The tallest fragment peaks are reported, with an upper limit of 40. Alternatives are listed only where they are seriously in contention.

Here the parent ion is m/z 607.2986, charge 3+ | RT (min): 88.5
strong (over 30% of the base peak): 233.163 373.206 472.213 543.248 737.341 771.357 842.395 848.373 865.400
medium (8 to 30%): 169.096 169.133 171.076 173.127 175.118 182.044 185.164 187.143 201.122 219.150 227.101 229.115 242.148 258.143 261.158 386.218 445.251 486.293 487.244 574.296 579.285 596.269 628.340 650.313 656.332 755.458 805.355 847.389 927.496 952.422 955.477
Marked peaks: 373.21 = y3 +PEK | 487.24 = y4 +N | 650.31 = y5 +Y | 737.34 = y6 +S | 865.40 = y7 +Q | 472.21 = b4 | 543.25 = b5 +A | 656.33 = b6 +I | 771.36 = b7 +D | 842.40 = b8 +A | 955.48 = b9 +L | 258.14 = y2-H2O | 847.39 = y7-H2O | 848.37 = y7-NH3 | 628.34 = a6 | 201.12 = int(ID-CO) | 227.10 = int(PE) | 229.12 = int(ID) | 242.15 = int(LQ)
Proposed sequence: RAEDAIDALQSYNPEK (prob. 0.99)
Formula: C77H122N22O29
Calculated monoisotopic mass: 1818.8748 Da
Precursor mass error: -0.5 ppm
Share of listed intensity explained: 68%
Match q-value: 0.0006

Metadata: The proteins were cleaved with trypsin. Mass spectrometer Q Exactive, fragmentation HCD.